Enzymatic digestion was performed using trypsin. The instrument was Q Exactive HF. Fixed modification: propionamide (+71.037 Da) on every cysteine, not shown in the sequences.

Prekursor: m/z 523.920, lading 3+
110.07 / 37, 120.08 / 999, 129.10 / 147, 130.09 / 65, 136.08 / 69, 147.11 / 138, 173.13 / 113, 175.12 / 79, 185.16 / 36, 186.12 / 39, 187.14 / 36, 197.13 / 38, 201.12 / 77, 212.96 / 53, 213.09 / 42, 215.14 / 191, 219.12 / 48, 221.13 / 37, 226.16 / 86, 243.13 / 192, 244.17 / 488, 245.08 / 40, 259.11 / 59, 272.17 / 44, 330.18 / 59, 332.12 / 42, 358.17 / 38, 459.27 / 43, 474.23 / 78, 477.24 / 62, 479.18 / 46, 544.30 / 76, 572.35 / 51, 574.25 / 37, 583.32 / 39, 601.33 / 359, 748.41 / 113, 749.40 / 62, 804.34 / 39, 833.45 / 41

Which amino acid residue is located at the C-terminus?
Lysine (K).

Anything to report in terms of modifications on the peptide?
Negative.

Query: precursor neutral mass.
1568.738 Da; that is (m/z − 1.00728) times 3.

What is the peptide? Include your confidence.
LEFSDETFGSNVPK - high

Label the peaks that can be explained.
147.11 -> y1 | 244.17 -> y2 | 544.30 -> y5 | 601.33 -> y6 | 748.41 -> y7 | 243.13 -> b2 | 129.10 -> y1-H2O | 130.09 -> y1-NH3 | 226.16 -> y2-H2O | 583.32 -> y6-H2O | 574.25 -> b5-H2O | 804.34 -> b7-H2O | 215.14 -> a2 | 197.13 -> int(VP) | 245.08 -> int(DE) | 259.11 -> int(GSN) | 358.17 -> int(GSNV) | 479.18 -> int(EFSD) | 120.08 -> imm(F)

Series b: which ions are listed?
b2.

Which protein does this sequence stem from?
Elongation factor G, mitochondrial (GFM1, A0AAA9TGR1), residues 575 to 588.

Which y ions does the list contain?
y1, y2, y5, y6 and y7.

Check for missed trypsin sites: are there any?
No site was missed.